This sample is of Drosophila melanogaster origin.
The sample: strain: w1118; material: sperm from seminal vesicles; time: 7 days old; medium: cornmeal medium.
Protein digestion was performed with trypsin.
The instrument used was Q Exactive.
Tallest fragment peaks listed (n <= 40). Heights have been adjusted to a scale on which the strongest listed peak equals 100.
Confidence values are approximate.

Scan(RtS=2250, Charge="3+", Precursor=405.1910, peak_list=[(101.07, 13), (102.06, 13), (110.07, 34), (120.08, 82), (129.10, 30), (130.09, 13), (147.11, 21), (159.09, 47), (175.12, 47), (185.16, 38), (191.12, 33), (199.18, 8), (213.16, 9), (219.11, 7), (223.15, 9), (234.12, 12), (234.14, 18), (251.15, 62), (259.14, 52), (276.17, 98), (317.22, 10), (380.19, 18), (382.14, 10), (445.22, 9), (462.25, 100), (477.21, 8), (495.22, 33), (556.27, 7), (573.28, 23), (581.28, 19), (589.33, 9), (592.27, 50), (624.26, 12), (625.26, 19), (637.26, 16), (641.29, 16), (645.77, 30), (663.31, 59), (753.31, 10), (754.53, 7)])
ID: LHEDEQWTR
Estimated confidence: 0.99
Error: -1.0 ppm; Matched intensity: 53%; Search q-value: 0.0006; Measured neutral mass: 1212.551 Da; Stretches of unproven order: L1-H2
Interpreted peaks: 101.07 = imm(Q) | 102.06 = imm(E) | 110.07 = imm(H) | 159.09 = imm(W) | 175.12 = y1 | 223.15 = a2 | 251.15 = b2 | 259.14 = y2-NH3 | 276.17 = y2 | 380.19 = b3 | 382.14 = int. HED | 445.22 = y3-NH3 | 462.25 = y3 | 477.21 = b4-H2O | 495.22 = b4 | 573.28 = y4-NH3 | 624.26 = b5